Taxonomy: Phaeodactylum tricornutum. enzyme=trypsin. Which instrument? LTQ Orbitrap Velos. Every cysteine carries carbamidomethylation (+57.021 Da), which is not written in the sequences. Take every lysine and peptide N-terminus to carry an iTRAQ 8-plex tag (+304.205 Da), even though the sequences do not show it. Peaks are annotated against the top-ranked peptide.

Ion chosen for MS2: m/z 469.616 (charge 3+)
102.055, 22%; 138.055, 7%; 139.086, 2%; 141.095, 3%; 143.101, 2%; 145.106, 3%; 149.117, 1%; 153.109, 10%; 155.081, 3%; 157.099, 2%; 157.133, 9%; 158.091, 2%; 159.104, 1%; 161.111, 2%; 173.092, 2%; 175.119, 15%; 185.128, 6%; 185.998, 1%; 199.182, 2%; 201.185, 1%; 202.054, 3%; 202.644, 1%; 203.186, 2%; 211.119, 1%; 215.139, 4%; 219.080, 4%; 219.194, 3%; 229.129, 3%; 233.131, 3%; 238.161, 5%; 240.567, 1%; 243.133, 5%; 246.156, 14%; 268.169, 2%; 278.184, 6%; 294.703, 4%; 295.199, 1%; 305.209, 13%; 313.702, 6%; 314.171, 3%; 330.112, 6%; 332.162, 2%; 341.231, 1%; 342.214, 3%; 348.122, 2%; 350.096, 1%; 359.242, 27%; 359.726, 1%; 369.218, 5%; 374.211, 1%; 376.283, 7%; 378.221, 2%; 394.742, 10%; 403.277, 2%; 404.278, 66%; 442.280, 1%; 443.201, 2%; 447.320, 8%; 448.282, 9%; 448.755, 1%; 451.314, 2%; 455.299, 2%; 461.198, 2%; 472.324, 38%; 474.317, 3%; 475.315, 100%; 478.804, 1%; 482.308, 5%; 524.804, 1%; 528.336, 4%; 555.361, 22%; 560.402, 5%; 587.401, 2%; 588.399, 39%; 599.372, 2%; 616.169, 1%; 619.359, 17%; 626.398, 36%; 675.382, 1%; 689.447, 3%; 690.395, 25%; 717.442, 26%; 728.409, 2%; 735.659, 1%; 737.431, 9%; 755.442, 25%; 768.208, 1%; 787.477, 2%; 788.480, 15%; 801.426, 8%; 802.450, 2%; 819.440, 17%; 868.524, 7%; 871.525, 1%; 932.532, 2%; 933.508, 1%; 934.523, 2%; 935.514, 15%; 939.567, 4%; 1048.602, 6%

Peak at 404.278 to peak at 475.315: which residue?
Here the gap is 71.037, a match for alanine (A) with its residue mass of 71.037.

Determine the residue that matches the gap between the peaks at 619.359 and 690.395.
The interval measures 71.036 and matches alanine (A), residue mass 71.037.

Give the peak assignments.
y1 175.119
y2 246.156
y3 359.242
y4 472.324
y5 619.359
y6 690.395
y7 819.440
y8 932.532
b1 404.278
b2 475.315
b3 588.399
b4 717.442
b5 788.480
b6 935.514
b7 1048.602
y1-NH3 158.091
y2-NH3 229.129
y3-H2O 341.231
y3-NH3 342.214
y4-NH3 455.299
y5-CH4SO 555.361
y6-CH4SO 626.398
y7-CH4SO 755.442
y7-H2O 801.426
y8-CH4SO 868.524
y9-CH4SO 939.567
a1 376.283
a2 447.320
a3 560.402
a4 689.447
prec-CH4SO^3+ 448.282
AL-CO internal 157.133
AL internal 185.128
LE-CO internal 215.139
AM(ox) internal 219.080
LE internal 243.133
ALE internal 314.171
EAM(ox)-H2O internal 330.112
AM(ox)I internal 332.162
EAM(ox) internal 348.122
M(ox)IL internal 374.211
immonium E 102.055

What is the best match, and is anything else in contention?
VALEAM(ox)ILAR
Chance of being right: 99%